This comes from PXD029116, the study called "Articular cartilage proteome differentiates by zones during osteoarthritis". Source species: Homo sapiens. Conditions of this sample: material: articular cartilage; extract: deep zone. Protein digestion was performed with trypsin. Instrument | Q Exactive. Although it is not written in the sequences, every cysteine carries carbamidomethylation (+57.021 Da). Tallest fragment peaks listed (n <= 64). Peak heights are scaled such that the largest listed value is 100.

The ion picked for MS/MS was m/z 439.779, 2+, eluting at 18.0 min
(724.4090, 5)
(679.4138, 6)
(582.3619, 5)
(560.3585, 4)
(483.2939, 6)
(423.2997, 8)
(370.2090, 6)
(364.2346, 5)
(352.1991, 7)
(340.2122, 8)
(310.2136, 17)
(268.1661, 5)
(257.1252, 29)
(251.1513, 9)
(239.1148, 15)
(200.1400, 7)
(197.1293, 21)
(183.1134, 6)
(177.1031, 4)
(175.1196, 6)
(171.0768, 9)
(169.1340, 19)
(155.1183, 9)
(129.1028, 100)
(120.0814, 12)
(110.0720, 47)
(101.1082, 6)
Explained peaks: 257.1252 -> y2, 370.2090 -> y3, 483.2939 -> y4, 582.3619 -> y5, 679.4138 -> y6, 340.2122 -> y6 2+, 200.1400 -> b2, 239.1148 -> y2-H2O, 352.1991 -> y3-H2O, 183.1134 -> b2-NH3, 101.1082 -> a1, 268.1661 -> internal-APV, 310.2136 -> internal-PVI, 364.2346 -> internal-ILH, 423.2997 -> internal-PVIL, 560.3585 -> internal-PVILH, 110.0720 -> imm(H)
Putative peptide: KAPVILHT (confidence 0.99)
Formula: C41H71N11O10 | Backbone bonds with an ion: 5 of 7 | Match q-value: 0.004 | Protein match: Cartilage intermediate layer protein 2 (CILP2, Q8IUL8) | Position in protein: 557-564 | Measured neutral mass: 877.543 Da | Cleavage: one end was not made by the enzyme